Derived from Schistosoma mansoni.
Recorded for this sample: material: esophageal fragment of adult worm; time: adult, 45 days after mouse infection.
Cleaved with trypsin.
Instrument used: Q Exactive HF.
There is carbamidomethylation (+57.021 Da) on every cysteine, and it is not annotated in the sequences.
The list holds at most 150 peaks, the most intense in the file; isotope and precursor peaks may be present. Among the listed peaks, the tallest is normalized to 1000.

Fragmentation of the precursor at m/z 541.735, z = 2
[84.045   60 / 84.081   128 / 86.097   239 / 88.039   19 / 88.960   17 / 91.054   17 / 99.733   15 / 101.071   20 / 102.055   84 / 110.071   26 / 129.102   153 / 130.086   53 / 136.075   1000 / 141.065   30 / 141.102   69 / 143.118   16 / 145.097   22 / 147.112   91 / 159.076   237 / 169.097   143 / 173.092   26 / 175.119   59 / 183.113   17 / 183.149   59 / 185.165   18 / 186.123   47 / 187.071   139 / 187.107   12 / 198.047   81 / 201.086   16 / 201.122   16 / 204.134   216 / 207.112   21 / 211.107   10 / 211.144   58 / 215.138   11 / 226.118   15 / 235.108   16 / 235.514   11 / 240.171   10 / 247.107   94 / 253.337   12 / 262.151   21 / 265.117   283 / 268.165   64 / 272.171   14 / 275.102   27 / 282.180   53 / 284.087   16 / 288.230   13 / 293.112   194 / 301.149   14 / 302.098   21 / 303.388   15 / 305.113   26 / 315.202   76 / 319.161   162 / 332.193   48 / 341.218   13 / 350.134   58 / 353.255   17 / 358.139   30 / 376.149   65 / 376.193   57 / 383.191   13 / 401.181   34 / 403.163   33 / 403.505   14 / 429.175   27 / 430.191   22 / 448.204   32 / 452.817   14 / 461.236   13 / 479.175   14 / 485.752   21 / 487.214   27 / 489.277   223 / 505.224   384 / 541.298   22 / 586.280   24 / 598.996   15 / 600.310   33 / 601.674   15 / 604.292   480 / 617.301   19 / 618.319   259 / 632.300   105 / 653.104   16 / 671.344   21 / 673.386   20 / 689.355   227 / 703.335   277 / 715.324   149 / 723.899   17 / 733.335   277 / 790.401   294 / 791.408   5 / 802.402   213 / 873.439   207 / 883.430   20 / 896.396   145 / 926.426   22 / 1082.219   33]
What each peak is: 136.075 Imm-Y, 604.292 y6, 505.224 y5, 733.335 y7, 159.076 a2, 204.134 y2, 319.161 y3, 129.102 y1-H2O, 715.324 y7-H2O, 896.396 y8, 187.071 b2, 84.081 Imm-K-NH3, 147.112 y1, 102.055 Imm-E, 84.045 Imm-E-H2O, 350.134 b3, 130.086 y1-NH3, 186.123 y2-H2O, 448.204 y4, 487.214 y5-H2O, 586.280 y6-H2O, 430.191 y4-H2O, 207.112 AY-CO internal, 302.098 GED internal, 88.039 a1, 235.108 AY internal, 284.087 GED-H2O internal, 301.149 y3-H2O, 479.175 b4, 187.107 y2-NH3
Rank 1: DAYEVGEDGK
Certainty: almost certain, 99%
Modified residues: none | Share of listed intensity explained: 48% | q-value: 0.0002
Probably mixed in: EYTAEINSR/2 at m/z 541.76, with 175.119 y1, 262.151 y2, 293.112 b2, 376.193 y3, 489.277 y4, 618.319 y5, 689.355 y6, 790.401 y7